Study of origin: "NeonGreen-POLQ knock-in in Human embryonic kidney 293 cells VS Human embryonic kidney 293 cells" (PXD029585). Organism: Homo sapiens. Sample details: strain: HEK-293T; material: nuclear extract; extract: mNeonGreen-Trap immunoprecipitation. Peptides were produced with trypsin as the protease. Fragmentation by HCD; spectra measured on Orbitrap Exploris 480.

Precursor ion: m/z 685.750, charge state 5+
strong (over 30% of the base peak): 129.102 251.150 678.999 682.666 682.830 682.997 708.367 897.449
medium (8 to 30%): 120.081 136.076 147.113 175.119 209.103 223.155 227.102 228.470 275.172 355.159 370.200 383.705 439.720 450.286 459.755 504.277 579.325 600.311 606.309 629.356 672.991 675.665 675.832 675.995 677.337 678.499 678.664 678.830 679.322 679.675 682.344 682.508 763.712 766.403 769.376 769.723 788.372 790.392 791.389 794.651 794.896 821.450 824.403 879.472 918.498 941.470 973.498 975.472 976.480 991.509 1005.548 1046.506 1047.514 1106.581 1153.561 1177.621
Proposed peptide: HLHAFANSLKPEQASPSAHSHATSPLEEFKR
ID confidence: 99%
Share of listed intensity explained: 34%
Bond coverage: 16 of 30
From protein: Sphingomyelin phosphodiesterase 4 (SMPD4, Q9NXE4)
Position in protein: 375-405
Species: Homo sapiens
Neutral mass: 3423.714 Da
Ions assigned:
b2: 251.150
y5: 708.367
y16++: 897.449
y1: 175.119
a2: 223.155
y7: 918.498
y7++: 459.755
imm(F): 120.081
y18++: 976.480
y21+++: 769.376
y4: 579.325
b9: 991.509
b3-H2O: 370.200
y21++: 1153.561
b20-NH3++: 1047.514
y6: 821.450
y9: 1106.581
b7: 791.389
y10: 1177.621
precursor-NH3^5: 682.344
b8++: 439.720
b9-H2O: 973.498
internal PEQ: 355.159
b5: 606.309
y3: 450.286